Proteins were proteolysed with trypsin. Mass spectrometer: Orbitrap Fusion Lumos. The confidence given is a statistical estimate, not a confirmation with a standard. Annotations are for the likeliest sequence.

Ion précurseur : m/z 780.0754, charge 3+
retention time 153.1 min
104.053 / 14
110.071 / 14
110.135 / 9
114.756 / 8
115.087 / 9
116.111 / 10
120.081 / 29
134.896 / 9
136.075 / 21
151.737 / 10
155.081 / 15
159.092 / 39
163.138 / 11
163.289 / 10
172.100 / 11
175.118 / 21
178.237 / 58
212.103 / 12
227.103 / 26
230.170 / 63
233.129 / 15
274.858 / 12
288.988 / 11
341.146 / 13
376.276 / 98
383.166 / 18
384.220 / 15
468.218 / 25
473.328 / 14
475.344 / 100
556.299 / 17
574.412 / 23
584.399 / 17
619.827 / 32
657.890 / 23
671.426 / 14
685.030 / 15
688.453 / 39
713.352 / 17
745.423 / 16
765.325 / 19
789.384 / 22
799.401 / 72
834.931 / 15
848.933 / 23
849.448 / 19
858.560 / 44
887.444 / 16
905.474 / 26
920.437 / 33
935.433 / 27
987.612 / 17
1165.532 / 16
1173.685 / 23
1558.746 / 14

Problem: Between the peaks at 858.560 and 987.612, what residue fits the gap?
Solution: The observed gap, 129.052, agrees with the residue mass of glutamate (E), 129.043.

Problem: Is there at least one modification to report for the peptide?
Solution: Yes, namely oxidation on M2 and a TMT 6/10/11-plex tag on K19.

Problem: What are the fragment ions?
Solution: 104.053 is imm. M | 136.075 is imm. Y | 159.092 is imm. W | 230.170 is intact tag | 376.276 is y1+ | 475.344 is y2+ | 574.412 is y3+ | 671.426 is y4-NH3+ | 688.453 is y4+ | 765.325 is b7+ | 858.560 is y6+ | 935.433 is b9+ | 987.612 is y7+ | 1165.532 is b11+ | 1173.685 is y8+

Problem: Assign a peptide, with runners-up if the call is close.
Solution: YM(ox)NSGPVVAMVWEGLNVVK(tmt)
Confidence: probable

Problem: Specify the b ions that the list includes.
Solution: b7, b9 and b11.